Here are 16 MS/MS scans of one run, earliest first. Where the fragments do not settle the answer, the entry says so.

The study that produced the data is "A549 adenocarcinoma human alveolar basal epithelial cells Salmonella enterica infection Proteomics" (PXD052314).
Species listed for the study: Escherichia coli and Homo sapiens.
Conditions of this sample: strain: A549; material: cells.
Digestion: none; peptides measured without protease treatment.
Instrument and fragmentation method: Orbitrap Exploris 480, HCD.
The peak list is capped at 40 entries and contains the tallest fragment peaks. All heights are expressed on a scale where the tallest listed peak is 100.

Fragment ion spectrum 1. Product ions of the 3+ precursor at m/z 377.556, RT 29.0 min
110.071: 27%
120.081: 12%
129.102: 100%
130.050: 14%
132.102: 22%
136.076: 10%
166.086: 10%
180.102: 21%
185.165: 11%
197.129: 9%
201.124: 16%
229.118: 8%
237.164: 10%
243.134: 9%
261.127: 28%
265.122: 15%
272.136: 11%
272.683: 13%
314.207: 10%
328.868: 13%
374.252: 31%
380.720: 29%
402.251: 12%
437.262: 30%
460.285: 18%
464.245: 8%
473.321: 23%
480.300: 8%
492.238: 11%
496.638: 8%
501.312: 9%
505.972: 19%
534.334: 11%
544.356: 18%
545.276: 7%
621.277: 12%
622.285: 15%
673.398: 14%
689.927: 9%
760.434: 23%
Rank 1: [Acetyl]-SKISEAVKRA (0.99)
What each peak is:
130.050 → b1
237.164 → y4²⁺
272.683 → y5²⁺
374.252 → y3
380.720 → y7²⁺
437.262 → y8²⁺
473.321 → y4
501.312 → y9²⁺
544.356 → y5
673.398 → y6
760.434 → y7

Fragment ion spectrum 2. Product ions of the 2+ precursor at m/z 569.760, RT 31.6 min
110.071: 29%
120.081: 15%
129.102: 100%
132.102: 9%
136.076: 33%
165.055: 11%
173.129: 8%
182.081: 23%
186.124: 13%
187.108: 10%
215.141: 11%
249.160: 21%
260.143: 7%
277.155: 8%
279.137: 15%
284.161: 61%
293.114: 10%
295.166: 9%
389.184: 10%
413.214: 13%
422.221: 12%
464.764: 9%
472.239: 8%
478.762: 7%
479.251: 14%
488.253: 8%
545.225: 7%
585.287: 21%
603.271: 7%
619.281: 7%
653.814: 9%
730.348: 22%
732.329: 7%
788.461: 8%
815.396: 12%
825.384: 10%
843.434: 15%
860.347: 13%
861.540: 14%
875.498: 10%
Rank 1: MKEVDEQM[Oxidation]L (0.90)
What each peak is:
132.102 → y1
215.141 → y2-CH4SO
260.143 → b2
279.137 → y2
389.184 → b3
472.239 → y4-CH4SO
488.253 → b4
732.329 → b6

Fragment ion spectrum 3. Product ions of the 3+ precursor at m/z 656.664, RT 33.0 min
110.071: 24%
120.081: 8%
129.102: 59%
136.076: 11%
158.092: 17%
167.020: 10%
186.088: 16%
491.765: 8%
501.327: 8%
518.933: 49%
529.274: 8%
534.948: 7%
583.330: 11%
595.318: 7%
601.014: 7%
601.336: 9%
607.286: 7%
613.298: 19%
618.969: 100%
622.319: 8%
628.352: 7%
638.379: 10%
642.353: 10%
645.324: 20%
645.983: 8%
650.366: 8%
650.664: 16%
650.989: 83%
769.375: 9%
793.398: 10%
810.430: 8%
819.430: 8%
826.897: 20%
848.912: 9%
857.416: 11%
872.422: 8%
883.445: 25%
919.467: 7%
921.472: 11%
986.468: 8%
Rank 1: NALDNRAARNHVNRMCL (0.60)
What each peak is:
110.071 → H immonium
158.092 → a2
186.088 → b2
491.765 → b9²⁺
650.664 → precursor-H2O³⁺
650.989 → precursor-NH3³⁺
769.375 → y13-NH3²⁺
793.398 → b14-NH3²⁺
826.897 → y14-NH3²⁺
872.422 → y7
883.445 → y15-NH3²⁺
986.468 → y8

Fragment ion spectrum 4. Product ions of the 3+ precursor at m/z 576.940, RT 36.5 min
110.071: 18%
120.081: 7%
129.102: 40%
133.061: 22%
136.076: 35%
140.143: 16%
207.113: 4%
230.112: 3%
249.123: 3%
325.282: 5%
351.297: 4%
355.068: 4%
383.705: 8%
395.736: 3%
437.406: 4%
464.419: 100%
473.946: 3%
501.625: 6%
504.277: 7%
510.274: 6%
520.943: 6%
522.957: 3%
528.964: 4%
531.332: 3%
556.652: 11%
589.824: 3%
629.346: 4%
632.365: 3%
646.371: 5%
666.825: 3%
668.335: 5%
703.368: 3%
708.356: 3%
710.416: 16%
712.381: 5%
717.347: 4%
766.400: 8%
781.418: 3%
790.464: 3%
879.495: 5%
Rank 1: YAKFSATPRYM[Oxidation]TYN (0.90)
What each peak is:
120.081 → F immonium
133.061 → y1
136.076 → Y immonium
207.113 → a2
510.274 → b4
666.825 → b11²⁺
668.335 → b6
717.347 → b12²⁺

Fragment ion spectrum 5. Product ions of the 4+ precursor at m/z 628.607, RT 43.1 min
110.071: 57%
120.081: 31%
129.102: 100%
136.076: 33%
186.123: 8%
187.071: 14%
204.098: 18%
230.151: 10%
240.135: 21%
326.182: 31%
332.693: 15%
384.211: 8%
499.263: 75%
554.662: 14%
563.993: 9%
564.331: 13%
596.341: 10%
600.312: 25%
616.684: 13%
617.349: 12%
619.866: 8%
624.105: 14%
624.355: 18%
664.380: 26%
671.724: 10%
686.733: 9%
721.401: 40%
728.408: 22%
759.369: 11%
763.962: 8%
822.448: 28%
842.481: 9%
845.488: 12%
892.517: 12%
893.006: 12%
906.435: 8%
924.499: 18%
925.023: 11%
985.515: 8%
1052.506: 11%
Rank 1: RQVDTKTGKLKIGTYTGPLQHGI (0.90)
What each peak is:
110.071 → H immonium
136.076 → Y immonium
186.123 → internal GK
230.151 → internal TK
326.182 → y3
332.693 → y6²⁺
499.263 → b4
563.993 → b15³⁺
564.331 → b10²⁺
600.312 → b5
616.684 → b17³⁺
619.866 → b11-NH3²⁺
624.105 → precursor-H2O⁴⁺
624.355 → precursor-NH3⁴⁺
664.380 → y6
671.724 → y19³⁺
686.733 → b19³⁺
721.401 → y7
728.408 → b6
763.962 → b14²⁺
822.448 → y8
845.488 → b15²⁺
892.517 → y17²⁺
985.515 → y9

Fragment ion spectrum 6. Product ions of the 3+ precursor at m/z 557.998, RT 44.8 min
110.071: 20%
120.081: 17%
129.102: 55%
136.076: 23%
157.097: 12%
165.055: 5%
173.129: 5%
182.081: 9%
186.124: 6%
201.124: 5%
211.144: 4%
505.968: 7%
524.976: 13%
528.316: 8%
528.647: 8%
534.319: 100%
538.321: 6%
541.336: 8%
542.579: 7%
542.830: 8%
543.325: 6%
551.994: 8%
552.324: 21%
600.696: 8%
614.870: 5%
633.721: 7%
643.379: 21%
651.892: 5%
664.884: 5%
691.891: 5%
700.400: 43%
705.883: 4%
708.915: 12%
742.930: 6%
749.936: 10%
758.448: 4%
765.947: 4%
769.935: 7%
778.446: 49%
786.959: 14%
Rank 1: VGVNGFGRIGRLVTRA (0.90)
What each peak is:
120.081 → F immonium
129.102 → a2
157.097 → b2
173.129 → internal VT-CO
201.124 → internal VT
505.968 → y14³⁺
524.976 → y15³⁺
551.994 → precursor-H2O³⁺
552.324 → precursor-NH3³⁺
614.870 → y11-NH3²⁺
643.379 → y12-NH3²⁺
651.892 → y12²⁺
700.400 → y13-NH3²⁺
708.915 → y13²⁺
749.936 → y14-NH3²⁺
758.448 → y14²⁺
778.446 → y15-NH3²⁺
786.959 → y15²⁺

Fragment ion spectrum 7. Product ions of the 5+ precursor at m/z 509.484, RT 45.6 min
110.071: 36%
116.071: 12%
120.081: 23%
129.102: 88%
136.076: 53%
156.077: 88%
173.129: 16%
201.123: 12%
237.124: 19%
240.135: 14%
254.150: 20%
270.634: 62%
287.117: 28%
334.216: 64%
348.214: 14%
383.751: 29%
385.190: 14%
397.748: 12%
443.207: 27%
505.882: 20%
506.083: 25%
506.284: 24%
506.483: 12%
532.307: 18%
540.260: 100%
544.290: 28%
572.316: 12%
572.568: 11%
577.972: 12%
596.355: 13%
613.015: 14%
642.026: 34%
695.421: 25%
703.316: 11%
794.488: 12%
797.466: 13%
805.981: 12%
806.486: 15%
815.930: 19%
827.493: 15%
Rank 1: EKLRSVVTPARVQFKTYPGVMH (0.90)
What each peak is:
110.071 → H immonium
120.081 → F immonium
136.076 → Y immonium
156.077 → y1
173.129 → internal VT-CO
201.123 → internal VT
240.135 → b2-H2O
254.150 → internal PGV
270.634 → y5²⁺
287.117 → y2
348.214 → b6-H2O²⁺
385.190 → internal PGVM
397.748 → b7-H2O²⁺
443.207 → y4
505.882 → precursor-H2O⁵⁺
506.083 → precursor-NH3⁵⁺
506.284 → precursor-NH3⁵⁺ M+1
506.483 → precursor-NH3⁵⁺ M+2
540.260 → y5
544.290 → y14³⁺
577.972 → y15³⁺
596.355 → b5-H2O
695.421 → b6-H2O
794.488 → b7-H2O
797.466 → b14-H2O²⁺
815.930 → y14²⁺

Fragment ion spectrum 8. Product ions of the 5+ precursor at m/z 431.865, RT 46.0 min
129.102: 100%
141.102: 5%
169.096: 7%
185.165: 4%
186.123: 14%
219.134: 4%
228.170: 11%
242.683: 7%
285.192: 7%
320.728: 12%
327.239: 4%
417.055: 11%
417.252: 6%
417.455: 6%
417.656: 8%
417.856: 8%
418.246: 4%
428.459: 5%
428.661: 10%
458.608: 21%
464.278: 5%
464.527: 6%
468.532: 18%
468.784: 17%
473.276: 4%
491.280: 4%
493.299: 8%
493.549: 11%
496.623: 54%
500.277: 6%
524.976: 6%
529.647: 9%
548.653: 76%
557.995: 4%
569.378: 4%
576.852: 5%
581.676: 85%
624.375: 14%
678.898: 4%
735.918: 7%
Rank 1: GKVKVGVNGFGRIGRLVTRAA (0.90)
What each peak is:
169.096 → b2-NH3
186.123 → b2
228.170 → internal KV
285.192 → b3
327.239 → internal VKV
428.459 → precursor-NH3⁵⁺
428.661 → precursor-NH3⁵⁺ M+1
458.608 → y13³⁺
496.623 → y14³⁺
500.277 → y5-NH3
529.647 → y15³⁺
548.653 → y16³⁺
569.378 → b6
576.852 → y11-NH3²⁺
581.676 → y17³⁺
624.375 → y18³⁺
678.898 → y13-NH3²⁺
735.918 → y14-NH3²⁺

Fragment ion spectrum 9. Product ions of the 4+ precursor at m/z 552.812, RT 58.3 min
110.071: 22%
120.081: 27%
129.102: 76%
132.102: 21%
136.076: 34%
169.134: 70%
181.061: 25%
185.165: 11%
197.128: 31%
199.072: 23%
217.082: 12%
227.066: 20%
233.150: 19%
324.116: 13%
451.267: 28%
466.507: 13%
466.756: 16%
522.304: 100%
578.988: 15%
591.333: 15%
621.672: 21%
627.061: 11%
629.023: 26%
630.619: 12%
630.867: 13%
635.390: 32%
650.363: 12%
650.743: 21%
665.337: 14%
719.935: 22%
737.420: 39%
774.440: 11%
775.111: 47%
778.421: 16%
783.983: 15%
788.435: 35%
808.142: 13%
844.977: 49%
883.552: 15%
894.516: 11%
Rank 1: HRLEELYTKKLWHQLTL (0.90)
What each peak is:
110.071 → H immonium
132.102 → y1
136.076 → Y immonium
233.150 → y2
578.988 → b13³⁺
621.672 → b14³⁺
665.337 → b5
778.421 → b6

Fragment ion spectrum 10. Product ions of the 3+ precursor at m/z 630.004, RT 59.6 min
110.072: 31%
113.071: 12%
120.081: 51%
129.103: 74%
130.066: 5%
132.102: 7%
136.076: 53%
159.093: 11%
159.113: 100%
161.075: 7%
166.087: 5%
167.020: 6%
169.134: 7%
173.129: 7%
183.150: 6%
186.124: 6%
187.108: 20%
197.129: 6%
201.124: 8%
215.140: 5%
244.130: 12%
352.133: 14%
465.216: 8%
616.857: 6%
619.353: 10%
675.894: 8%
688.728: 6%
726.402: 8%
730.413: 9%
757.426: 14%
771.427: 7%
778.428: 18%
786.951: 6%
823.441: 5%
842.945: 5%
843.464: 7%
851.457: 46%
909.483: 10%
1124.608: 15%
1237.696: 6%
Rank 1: SVGMYLISKYIRKNTD (0.90)
What each peak is:
136.076 → Y immonium
159.113 → a2
173.129 → internal IS-CO
187.108 → b2
201.124 → internal IS
244.130 → b3
352.133 → internal GMY
465.216 → internal GMYL
619.353 → y10²⁺
675.894 → y11²⁺
757.426 → y12²⁺
842.945 → y14-NH3²⁺
851.457 → y14²⁺
909.483 → y7
1124.608 → y9
1237.696 → y10

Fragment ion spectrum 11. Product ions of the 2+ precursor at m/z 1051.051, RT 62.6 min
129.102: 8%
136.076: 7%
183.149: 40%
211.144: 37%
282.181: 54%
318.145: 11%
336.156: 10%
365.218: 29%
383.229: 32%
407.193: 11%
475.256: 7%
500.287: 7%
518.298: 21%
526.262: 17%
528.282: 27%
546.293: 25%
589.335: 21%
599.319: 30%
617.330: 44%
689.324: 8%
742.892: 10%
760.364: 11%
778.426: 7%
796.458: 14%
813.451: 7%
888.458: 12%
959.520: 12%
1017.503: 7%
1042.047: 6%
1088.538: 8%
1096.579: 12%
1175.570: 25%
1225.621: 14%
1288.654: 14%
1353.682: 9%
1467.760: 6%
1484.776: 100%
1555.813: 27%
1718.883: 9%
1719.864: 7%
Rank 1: PLATYAPVISAEKAYHEQL (0.99)
What each peak is:
136.076 → Y immonium
183.149 → a2
211.144 → b2
282.181 → b3
318.145 → internal ATY-H2O
336.156 → internal ATY
365.218 → b4-H2O
383.229 → b4
407.193 → internal ATYA
518.298 → a5
526.262 → y4
528.282 → b5-H2O
546.293 → b5
589.335 → a6
599.319 → b6-H2O
617.330 → b6
689.324 → y5
742.892 → y13²⁺
760.364 → y6
813.451 → b8
888.458 → y7
1017.503 → y8
1042.047 → precursor-H2O²⁺
1088.538 → y9
1175.570 → y10
1288.654 → y11
1467.760 → y13-NH3
1484.776 → y13
1555.813 → y14
1718.883 → y15

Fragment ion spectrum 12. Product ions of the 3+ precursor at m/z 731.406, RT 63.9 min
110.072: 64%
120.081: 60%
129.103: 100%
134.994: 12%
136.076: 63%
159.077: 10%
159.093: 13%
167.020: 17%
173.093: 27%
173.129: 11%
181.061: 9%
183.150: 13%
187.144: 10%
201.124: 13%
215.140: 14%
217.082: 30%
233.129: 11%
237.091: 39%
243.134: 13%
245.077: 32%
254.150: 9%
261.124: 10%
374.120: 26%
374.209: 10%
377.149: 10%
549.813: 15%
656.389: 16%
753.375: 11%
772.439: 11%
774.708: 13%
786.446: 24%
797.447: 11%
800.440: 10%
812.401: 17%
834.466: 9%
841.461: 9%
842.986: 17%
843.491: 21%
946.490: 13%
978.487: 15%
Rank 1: ASQTVKKVIEINPYLLGTM[Oxidation]A (0.90)
What each peak is:
136.076 → Y immonium
159.077 → b2
173.093 → y2-CH4SO
237.091 → y2
374.209 → internal PYL
377.149 → y4-H2O
656.389 → b12²⁺
786.446 → b14²⁺
842.986 → b15²⁺
843.491 → b15²⁺ M+1

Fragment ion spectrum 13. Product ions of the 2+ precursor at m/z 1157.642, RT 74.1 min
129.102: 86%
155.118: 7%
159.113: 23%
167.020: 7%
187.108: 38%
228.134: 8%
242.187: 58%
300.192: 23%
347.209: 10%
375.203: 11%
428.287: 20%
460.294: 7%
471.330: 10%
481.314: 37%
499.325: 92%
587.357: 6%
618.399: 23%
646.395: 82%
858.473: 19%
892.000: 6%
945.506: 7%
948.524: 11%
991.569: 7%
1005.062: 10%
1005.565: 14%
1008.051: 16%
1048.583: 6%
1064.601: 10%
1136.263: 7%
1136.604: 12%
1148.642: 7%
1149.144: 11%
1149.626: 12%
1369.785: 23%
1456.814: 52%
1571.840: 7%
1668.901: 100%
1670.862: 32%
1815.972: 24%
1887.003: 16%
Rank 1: SVLKAFPDSPGLNRTVVNISSL (0.99)
What each peak is:
159.113 → a2
187.108 → b2
228.134 → internal LN
242.187 → internal LK
300.192 → b3
347.209 → internal KAF
428.287 → b4
460.294 → internal LKAF
471.330 → a5
481.314 → b5-H2O
499.325 → b5
618.399 → a6
646.395 → b6
858.473 → b8
945.506 → b9
948.524 → b18²⁺
1005.062 → b19²⁺
1005.565 → b19²⁺ M+1
1008.051 → y19²⁺
1048.583 → b20²⁺
1064.601 → y20²⁺
1148.642 → precursor-H2O²⁺
1149.144 → precursor-H2O²⁺ M+1
1369.785 → y13
1456.814 → y14
1571.840 → y15
1668.901 → y16
1815.972 → y17
1887.003 → y18

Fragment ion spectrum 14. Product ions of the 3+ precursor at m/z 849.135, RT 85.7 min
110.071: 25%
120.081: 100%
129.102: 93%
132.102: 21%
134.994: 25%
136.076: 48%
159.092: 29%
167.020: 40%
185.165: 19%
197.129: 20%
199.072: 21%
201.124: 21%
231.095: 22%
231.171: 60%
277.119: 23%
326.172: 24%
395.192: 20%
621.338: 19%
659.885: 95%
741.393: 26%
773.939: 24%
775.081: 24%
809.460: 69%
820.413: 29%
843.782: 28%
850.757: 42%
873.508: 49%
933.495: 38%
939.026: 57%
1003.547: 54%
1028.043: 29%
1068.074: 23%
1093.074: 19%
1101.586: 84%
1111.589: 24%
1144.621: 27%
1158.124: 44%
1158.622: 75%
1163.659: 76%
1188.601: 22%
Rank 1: KDLEKWQNNLLPSRQFGFIVL (0.90)
What each peak is:
120.081 → F immonium
132.102 → y1
159.092 → W immonium
231.171 → y2
809.460 → y14²⁺
1028.043 → b17²⁺
1093.074 → b18-NH3²⁺
1101.586 → b18²⁺
1158.124 → b19²⁺
1158.622 → b19²⁺ M+1
1163.659 → y10

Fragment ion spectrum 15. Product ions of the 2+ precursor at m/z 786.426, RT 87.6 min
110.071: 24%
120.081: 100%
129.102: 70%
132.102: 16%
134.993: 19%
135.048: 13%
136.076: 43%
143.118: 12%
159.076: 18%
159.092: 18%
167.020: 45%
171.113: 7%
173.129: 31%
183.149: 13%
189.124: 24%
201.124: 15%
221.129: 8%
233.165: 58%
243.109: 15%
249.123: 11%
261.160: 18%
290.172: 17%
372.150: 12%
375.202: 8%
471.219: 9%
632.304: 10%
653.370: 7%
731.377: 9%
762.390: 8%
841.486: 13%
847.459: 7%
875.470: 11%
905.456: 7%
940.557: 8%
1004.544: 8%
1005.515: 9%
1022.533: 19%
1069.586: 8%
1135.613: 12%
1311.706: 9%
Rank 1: FINQEVKYLFTGL (0.99)
What each peak is:
120.081 → F immonium
132.102 → y1
136.076 → Y immonium
159.076 → internal TG
171.113 → y2-H2O
189.124 → y2
221.129 → internal FT-CO
233.165 → a2
243.109 → internal NQ
249.123 → internal FT
261.160 → b2
290.172 → y3
372.150 → internal NQE
375.202 → b3
471.219 → internal NQEV
632.304 → b5
731.377 → b6
841.486 → y7
940.557 → y8
1005.515 → b8-NH3
1022.533 → b8
1069.586 → y9
1135.613 → b9
1311.706 → y11

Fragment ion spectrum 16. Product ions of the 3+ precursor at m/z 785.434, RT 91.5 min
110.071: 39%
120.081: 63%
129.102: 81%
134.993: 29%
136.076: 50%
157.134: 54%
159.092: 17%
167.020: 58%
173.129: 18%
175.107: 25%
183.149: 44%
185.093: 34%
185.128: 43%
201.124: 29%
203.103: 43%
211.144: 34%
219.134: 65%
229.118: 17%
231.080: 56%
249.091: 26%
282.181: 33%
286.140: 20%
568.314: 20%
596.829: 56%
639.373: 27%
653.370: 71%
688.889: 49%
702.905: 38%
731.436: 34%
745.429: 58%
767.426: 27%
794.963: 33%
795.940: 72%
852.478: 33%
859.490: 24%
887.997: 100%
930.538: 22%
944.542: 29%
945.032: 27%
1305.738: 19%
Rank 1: LAPLAKVIHDNFGIVEGLM[Oxidation]TTV (0.90)
What each peak is:
110.071 → H immonium
120.081 → F immonium
157.134 → a2
185.128 → b2
201.124 → y2-H2O
219.134 → y2
282.181 → b3
286.140 → internal VEG
688.889 → b13²⁺
745.429 → b14²⁺
794.963 → b15²⁺
859.490 → b16²⁺
887.997 → b17²⁺
944.542 → b18²⁺